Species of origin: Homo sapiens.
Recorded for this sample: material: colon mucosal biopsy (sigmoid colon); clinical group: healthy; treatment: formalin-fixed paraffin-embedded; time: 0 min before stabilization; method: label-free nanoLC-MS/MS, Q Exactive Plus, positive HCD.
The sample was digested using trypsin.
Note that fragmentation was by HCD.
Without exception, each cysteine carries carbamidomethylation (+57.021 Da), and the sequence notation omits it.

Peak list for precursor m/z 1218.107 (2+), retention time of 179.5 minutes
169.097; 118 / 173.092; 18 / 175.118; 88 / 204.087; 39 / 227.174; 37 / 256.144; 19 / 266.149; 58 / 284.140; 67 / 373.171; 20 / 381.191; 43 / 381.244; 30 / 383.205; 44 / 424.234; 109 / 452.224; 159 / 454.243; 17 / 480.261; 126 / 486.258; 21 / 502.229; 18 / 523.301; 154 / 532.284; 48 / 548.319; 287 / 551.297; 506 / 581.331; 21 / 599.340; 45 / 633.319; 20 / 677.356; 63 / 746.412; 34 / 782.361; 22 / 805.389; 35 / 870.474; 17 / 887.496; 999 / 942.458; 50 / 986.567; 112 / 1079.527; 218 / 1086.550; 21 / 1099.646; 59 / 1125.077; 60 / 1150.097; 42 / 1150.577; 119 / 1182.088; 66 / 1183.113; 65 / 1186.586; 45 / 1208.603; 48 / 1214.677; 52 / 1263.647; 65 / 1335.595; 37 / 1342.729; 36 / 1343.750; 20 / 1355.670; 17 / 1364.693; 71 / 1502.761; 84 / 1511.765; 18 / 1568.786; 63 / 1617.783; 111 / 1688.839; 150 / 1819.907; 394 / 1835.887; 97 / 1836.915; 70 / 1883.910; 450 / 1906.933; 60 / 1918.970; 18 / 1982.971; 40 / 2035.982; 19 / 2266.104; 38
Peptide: LLTAEAFADCQDLVPLEPYLR selected as M+1
Probability: 0.90
Other candidates: -
Elemental formula: C110H172N26O34S
Calculated mass: 2433.2250 Da
Intensity explained: 41%
Backbone bonds with an ion: 15 of 20
Source protein: Mucin-2 (MUC2, Q02817)
Protein positions: 228-248
Observed mass: 2434.199 Da (M+1 peak)
Residues whose order the peaks leave open: T3-A4, P15-L16, P18-L20
Peak identities:
173.092  internal-TA
175.118  y1
227.174  b2
373.171  internal-TAEA
381.244  b4-H2O
548.319  y4
581.331  b6-H2O
599.340  b6
677.356  y5
746.412  b7
870.474  y7-NH3
887.496  y7
986.567  y8
1099.646  y9
1208.603  parent-H2O 2+
1214.677  y10
1335.595  b12
1342.729  y11
1502.761  y12
1617.783  y13
1688.839  y14
1835.887  y15
1906.933  y16
2035.982  y17